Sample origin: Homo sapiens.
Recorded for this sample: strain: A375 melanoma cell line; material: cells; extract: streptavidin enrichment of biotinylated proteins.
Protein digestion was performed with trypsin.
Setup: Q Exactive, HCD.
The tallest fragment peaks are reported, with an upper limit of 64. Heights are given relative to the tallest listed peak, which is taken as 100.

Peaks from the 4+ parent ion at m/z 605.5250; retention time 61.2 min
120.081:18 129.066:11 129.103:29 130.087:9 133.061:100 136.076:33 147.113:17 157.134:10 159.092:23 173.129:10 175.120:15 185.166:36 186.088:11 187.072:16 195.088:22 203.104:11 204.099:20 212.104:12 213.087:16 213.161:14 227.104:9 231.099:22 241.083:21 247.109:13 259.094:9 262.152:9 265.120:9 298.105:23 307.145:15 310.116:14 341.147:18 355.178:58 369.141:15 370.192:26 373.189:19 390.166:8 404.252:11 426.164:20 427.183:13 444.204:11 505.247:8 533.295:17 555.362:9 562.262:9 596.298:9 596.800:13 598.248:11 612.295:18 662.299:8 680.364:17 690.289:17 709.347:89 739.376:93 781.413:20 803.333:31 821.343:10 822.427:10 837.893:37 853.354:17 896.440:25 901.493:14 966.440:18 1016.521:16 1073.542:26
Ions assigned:
y1-H2O: 129.103
y1-NH3: 130.087
Imm-Y: 136.076
y1: 147.113
internal GAG: 186.088
a2: 231.099
b2-H2O: 241.083
b2: 259.094
b3-H2O: 298.105
y2: 307.145
y6^2: 355.178
b4-H2O: 369.141
internal PEY: 390.166
b5-H2O: 426.164
y3: 444.204
b7-H2O: 598.248
y5: 612.295
internal PEYYH: 690.289
y6: 709.347
y7: 822.427
y13^2: 837.893
internal PEYYHY: 853.354
Leading candidate: EEGAGATEPEYYHYIPPAHC(cam)K (prob. 90%)
Modified residues: carbamidomethylation on C20
Calculated mass: 2418.0587 Da
Error: +5.1 ppm
Intensity explained: 38%
Source protein: G patch domain-containing protein 8 (GPATCH8, Q9UKJ3)
Organism: Homo sapiens
Neutral mass: 2418.071 Da
Residues whose order the peaks leave open: G3-E8, P9-Y14, P17-A18